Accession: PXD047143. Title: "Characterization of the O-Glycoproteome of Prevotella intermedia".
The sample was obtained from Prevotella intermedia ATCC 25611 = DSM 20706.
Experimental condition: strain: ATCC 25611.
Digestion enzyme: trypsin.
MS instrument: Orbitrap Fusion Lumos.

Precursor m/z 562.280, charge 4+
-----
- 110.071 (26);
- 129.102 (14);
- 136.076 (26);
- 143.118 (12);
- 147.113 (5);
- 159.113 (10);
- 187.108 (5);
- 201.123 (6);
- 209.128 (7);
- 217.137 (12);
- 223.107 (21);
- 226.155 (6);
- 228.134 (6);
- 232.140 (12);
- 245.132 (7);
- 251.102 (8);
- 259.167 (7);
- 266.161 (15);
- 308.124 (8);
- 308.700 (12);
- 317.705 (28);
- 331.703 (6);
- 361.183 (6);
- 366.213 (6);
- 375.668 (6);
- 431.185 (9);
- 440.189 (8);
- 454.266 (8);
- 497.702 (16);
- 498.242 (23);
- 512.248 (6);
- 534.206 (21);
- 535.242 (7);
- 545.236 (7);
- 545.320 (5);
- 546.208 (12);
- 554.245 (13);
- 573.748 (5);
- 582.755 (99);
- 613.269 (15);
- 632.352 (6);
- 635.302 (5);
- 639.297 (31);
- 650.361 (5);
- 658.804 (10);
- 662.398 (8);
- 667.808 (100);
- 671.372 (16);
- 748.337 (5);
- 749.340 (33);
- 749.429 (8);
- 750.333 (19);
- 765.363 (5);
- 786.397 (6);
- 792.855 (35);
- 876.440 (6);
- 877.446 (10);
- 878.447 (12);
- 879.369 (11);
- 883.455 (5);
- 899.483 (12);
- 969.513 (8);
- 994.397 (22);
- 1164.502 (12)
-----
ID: HKPLSVSYGLGIDEHDHEGR (prob. 99%)
Modified residues: none
Cleavages seen: 14 of 19
Protein's organism: Prevotella intermedia
Precursor neutral mass: 2245.091 Da
Peak identities: 232.14 is y2, 361.18 is y3, 498.24 is y4, 613.27 is y5, 750.33 is y6, 375.67 is y6^2+, 879.37 is y7, 440.19 is y7^2+, 994.40 is y8, 497.70 is y8^2+, 554.25 is y9^2+, 1164.50 is y10, 582.76 is y10^2+, 639.30 is y11^2+, 667.81 is y12^2+, 749.34 is y13^2+, 792.86 is y14^2+, 266.16 is b2, 662.40 is b6, 331.70 is b6^2+, 749.43 is b7, 969.51 is b9, 431.19 is y7-H2O^2+, 545.24 is y9-H2O^2+, 573.75 is y10-H2O^2+, 658.80 is y12-H2O^2+, 545.32 is b5-H2O, 366.21 is b7-H2O^2+, 159.11 is internal SV-CO, 187.11 is internal SV, 201.12 is internal LS, 223.11 is internal SY-CO, 226.16 is internal KP, 228.13 is internal GLG, 251.10 is internal SY, 308.12 is internal SYG, 110.07 is immonium H, 136.08 is immonium Y